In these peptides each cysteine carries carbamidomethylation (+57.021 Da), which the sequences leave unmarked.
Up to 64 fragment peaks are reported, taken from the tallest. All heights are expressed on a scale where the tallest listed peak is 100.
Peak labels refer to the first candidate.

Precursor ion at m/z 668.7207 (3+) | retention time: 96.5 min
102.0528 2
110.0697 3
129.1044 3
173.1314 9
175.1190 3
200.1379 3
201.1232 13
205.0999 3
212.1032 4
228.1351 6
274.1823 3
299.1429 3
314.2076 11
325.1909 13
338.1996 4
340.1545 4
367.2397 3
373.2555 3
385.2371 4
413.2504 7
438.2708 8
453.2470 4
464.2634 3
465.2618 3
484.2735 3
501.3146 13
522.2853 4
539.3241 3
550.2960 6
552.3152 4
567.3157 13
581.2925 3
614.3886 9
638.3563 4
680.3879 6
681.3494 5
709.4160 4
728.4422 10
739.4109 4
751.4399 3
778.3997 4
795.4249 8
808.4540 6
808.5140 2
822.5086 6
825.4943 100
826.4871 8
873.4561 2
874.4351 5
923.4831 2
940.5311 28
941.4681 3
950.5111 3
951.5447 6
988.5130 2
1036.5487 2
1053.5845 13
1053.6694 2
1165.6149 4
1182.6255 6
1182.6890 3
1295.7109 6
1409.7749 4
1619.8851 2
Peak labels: 173.13 a2 | 175.12 y1 | 200.14 internal-LN-28 | 201.12 b2 | 212.10 internal-PN | 228.14 internal-LN | 274.18 y2 | 314.21 b3 | 367.24 b4-18 | 373.26 y3 | 385.24 b4 | 413.25 y7^2+ | 438.27 internal-PLNL | 453.25 internal-PNIQ | 501.31 y4 | 552.32 internal-PNIQV | 567.32 internal-PLNLE | 614.39 y5 | 709.42 b7 | 728.44 y6 | 808.45 y7-17 | 822.51 b8 | 825.49 y7 | 923.48 y8-17 | 940.53 y8 | 951.54 b9 | 1053.58 y9 | 1165.61 y10-17 | 1182.63 y10 | 1295.71 y11 | 1409.77 y12 | 1619.89 y14
Sequence: SLLAPLNLEIDPNIQVVR, 0.99
Calculated mass: 2003.1415 Da
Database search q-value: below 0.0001

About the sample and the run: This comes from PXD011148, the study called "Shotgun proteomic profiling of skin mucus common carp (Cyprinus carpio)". Sample organism: Cyprinus carpio. Sample conditions: material: skin mucus; treatment: Ichthyophthirius multifiliis exposure by cohabitation; time: 1 day post-exposure; group: exposed 1 day. For digestion, trypsin was used. Mass spectrometer: TripleTOF 5600.